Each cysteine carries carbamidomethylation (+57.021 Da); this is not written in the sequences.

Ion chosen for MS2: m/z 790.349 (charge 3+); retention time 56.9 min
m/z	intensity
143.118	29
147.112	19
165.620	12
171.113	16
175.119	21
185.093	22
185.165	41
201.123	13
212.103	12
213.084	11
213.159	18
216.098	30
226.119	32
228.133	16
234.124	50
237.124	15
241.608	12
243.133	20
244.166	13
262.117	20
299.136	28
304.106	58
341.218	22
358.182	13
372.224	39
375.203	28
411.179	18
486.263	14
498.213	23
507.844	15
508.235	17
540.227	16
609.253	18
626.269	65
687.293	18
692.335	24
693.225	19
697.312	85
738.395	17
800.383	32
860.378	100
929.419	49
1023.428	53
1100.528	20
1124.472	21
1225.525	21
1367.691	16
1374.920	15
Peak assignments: 175.119 [y1] | 498.213 [y3] | 626.269 [y4] | 697.312 [y5] | 860.378 [y6] | 1023.428 [y7] | 1124.472 [y8] | 1225.525 [y9] | 411.179 [b3] | 540.227 [b4] | 687.293 [b5] | 800.383 [b6] | 929.419 [b7] | 609.253 [y4-NH3] | 216.098 [int SQ] | 243.133 [int IE]
Interpretation: CLHEFIESQTTYYAQCYR
Estimated confidence: near certain
Alternative assignments: none in contention
Mods: only the fixed ones
Molecular formula: C104H149N27O33S2
Calculated monoisotopic mass: 2368.0253 Da
Bond coverage: 13 of 17
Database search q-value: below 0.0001
Observed mass: 2368.025 Da
Order taken from the database: C1-H3, S8-Q9, C16-Y17

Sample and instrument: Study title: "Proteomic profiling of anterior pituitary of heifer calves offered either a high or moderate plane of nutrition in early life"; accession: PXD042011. Organism of origin: Bos taurus. Cleaved with trypsin. The mass spectrometer used was Q Exactive HF, with HCD as the fragmentation method.